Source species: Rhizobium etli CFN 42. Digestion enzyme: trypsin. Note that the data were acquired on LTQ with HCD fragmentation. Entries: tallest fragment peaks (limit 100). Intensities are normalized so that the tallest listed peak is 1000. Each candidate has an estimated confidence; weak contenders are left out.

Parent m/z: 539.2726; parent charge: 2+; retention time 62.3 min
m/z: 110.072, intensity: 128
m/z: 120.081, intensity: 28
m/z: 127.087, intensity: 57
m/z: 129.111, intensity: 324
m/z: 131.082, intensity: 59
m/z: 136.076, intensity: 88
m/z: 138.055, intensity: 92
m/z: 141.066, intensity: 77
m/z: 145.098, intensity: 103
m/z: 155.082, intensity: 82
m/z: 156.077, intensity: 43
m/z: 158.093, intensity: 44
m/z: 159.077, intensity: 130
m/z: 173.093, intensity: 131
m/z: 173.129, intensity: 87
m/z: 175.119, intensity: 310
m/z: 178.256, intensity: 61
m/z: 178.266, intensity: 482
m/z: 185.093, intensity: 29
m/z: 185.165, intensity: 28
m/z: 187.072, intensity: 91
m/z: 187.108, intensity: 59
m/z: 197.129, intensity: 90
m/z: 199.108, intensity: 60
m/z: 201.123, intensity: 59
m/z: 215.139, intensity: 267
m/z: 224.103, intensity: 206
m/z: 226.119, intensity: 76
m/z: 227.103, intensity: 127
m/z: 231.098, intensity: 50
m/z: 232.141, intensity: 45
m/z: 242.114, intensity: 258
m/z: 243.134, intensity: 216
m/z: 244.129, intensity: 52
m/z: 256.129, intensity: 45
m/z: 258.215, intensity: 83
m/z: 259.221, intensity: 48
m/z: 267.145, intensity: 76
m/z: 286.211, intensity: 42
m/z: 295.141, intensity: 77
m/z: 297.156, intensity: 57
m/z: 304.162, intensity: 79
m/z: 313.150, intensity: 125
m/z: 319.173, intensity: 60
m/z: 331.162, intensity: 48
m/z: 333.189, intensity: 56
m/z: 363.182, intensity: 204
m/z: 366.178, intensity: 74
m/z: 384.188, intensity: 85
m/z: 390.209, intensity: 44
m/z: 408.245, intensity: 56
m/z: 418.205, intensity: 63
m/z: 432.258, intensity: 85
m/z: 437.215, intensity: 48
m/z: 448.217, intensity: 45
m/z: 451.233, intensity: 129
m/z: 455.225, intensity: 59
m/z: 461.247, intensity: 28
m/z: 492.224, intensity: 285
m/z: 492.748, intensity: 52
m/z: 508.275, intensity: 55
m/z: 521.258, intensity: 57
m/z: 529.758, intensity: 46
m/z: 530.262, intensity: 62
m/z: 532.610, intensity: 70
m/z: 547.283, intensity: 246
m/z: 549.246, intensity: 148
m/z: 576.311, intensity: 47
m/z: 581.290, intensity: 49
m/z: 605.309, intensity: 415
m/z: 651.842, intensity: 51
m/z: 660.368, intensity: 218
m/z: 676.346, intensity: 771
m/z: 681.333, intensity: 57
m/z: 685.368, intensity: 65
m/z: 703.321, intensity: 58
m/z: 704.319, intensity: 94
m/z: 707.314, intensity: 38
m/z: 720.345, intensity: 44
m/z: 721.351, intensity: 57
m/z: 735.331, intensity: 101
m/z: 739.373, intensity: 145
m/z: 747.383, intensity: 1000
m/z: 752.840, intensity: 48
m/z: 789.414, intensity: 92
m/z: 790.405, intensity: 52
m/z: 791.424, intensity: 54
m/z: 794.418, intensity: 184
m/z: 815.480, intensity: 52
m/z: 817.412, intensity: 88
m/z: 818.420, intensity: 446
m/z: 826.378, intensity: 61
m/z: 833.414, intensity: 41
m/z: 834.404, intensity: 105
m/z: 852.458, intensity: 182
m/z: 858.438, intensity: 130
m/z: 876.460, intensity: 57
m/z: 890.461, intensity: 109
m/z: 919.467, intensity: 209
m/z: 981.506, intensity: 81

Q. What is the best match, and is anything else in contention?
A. GTTAAAIEGMR (confidence 99%)

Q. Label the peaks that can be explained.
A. y7 = 747.383, y6 = 676.346, y8 = 818.420, y5 = 605.309, y1 = 175.119, y4 = 492.224, b3-H2O = 242.114, y9 = 919.467, y3 = 363.182, b2 = 159.077, y9-H2O²⁺ = 451.233, b4-H2O = 313.150, b5-H2O = 384.188, b2-H2O = 141.066, TAA-H2O internal = 226.119, parent-H2O²⁺ = 530.262, a2 = 131.082, b6-H2O = 455.225, TAA internal = 244.129, b4 = 331.162, y1-NH3 = 158.093

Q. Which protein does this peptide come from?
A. Pyrroline-5-carboxylate reductase (proC, Q2JYN7), residues 228 to 238.

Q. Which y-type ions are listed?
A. y1, y3, y4, y5, y6, y7, y8 and y9.

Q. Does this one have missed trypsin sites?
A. It has none.

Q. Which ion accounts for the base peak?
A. The ion at m/z 747.383 is y7, corresponding to the last 7 residues (AAIEGMR), charge 1+.